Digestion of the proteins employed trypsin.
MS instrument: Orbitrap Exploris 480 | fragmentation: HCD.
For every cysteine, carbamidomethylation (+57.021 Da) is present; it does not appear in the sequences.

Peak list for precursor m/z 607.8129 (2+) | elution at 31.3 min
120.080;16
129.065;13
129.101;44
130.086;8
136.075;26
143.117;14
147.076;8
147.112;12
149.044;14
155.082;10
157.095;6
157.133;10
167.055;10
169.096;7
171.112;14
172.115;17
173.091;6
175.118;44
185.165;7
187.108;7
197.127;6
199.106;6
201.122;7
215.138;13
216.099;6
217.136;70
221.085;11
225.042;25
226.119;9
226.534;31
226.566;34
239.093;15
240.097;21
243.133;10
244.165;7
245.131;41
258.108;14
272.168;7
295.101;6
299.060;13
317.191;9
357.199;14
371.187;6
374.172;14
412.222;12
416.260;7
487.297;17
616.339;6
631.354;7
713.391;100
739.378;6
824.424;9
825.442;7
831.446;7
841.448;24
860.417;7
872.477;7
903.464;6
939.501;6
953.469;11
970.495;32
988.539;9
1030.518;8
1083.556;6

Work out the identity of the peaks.
y1 +R (175.118), y3 +AA (317.191), y4 +V (416.260), y5 +A (487.297), y6 +E (616.339), y7 +P (713.391), y7 2+ (357.199), y8 +Q (841.448), y9 +E (970.495), b2 +ML (245.131), b3 +E (374.172), y8-NH3 (824.424), y8-H2O 2+ (412.222), y9-NH3 (953.469), a2 (217.136), int(AV-CO) (143.117), int(AV) (171.112), int(LE-CO) (215.138), int(QP) (226.119), int(EQ-H2O) (240.097), int(LE) (243.133), int(EQ) (258.108)

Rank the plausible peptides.
MLEQPEAVAAR
Assignment confidence: 99%
Close rivals: none found